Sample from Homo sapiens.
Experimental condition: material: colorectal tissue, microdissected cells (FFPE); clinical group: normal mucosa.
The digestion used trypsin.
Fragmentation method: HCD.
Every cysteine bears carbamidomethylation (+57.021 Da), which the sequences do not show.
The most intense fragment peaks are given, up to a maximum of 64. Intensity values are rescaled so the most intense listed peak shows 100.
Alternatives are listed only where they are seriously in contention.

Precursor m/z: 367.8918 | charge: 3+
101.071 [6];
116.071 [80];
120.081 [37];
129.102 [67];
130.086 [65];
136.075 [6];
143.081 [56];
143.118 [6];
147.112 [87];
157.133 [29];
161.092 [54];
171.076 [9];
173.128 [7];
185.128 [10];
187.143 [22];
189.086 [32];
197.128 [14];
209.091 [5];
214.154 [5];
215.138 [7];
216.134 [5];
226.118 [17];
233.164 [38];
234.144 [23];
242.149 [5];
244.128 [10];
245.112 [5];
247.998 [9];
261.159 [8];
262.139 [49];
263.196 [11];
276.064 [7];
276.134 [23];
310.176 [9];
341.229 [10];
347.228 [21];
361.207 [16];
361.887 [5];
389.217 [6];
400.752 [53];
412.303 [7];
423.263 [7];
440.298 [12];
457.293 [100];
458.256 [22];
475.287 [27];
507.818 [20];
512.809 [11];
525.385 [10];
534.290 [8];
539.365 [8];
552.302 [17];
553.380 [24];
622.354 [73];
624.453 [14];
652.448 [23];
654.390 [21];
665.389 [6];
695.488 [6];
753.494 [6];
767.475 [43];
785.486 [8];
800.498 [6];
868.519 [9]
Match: STLARVIVDK
ID confidence: near certain, 99%
Modifications: none; Molecular formula: C48H88N14O15; Calculated mass: 1100.6554 Da; Intensity explained: 42%; From protein: 2',3'-cyclic-nucleotide 3'-phosphodiesterase (CNP, P09543); Position in protein: 64-73; Protein's organism: Homo sapiens; Measured neutral mass: 1100.654 Da; Residues whose order the peaks leave open: A4-I7
Fragment ions:
101.071 [6] unknown;
116.071 [80] unknown;
120.081 [37] unknown;
129.102 [67] y1-H2O;
130.086 [65] y1-NH3;
136.075 [6] unknown;
143.081 [56] unknown;
143.118 [6] unknown;
147.112 [87] y1;
157.133 [29] unknown;
161.092 [54] a2;
171.076 [9] b2-H2O;
173.128 [7] unknown;
185.128 [10] unknown;
187.143 [22] unknown;
189.086 [32] b2;
197.128 [14] unknown;
209.091 [5] unknown;
214.154 [5] unknown;
215.138 [7] unknown;
216.134 [5] unknown;
226.118 [17] unknown;
233.164 [38] unknown;
234.144 [23] unknown;
242.149 [5] unknown;
244.128 [10] y2-H2O;
245.112 [5] y2-NH3;
247.998 [9] unknown;
261.159 [8] unknown;
262.139 [49] y2;
263.196 [11] unknown;
276.064 [7] unknown;
276.134 [23] unknown;
310.176 [9] unknown;
341.229 [10] internal LAR;
347.228 [21] unknown;
361.207 [16] y3;
361.887 [5] precursor-H2O+++;
389.217 [6] unknown;
400.752 [53] y7++;
412.303 [7] unknown;
423.263 [7] unknown;
440.298 [12] internal LARV;
457.293 [100] y8++;
458.256 [22] unknown;
475.287 [27] unknown;
507.818 [20] y9++;
512.809 [11] unknown;
525.385 [10] unknown;
534.290 [8] unknown;
539.365 [8] unknown;
552.302 [17] unknown;
553.380 [24] unknown;
622.354 [73] unknown;
624.453 [14] unknown;
652.448 [23] unknown;
654.390 [21] unknown;
665.389 [6] unknown;
695.488 [6] unknown;
753.494 [6] unknown;
767.475 [43] unknown;
785.486 [8] unknown;
800.498 [6] y7;
868.519 [9] unknown